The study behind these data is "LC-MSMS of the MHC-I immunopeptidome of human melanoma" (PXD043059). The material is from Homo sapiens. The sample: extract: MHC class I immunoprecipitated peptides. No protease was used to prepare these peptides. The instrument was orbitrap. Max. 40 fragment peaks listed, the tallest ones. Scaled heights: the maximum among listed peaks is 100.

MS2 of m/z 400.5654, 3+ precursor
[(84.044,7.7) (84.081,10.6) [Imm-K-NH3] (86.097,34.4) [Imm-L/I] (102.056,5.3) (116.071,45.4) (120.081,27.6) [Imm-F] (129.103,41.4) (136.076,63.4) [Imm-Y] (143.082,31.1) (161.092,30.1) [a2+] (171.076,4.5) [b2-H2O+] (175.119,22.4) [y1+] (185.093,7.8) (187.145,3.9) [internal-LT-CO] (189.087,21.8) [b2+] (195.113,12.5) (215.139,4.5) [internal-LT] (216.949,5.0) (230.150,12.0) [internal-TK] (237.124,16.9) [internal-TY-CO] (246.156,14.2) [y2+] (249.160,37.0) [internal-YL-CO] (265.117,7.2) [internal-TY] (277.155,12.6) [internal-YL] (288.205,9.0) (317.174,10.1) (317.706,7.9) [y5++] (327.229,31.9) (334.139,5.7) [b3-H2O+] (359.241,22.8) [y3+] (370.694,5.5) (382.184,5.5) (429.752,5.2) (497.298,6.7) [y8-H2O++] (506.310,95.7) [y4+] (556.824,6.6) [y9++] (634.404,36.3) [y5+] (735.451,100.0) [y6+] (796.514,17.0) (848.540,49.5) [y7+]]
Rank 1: STYLTKFIAR 0.99
Molecular formula: C56H90N14O15
Precursor error: +2.8 ppm
Explained intensity: 73%
Backbone bonds with an ion: 9 of 9
Organism: Homo sapiens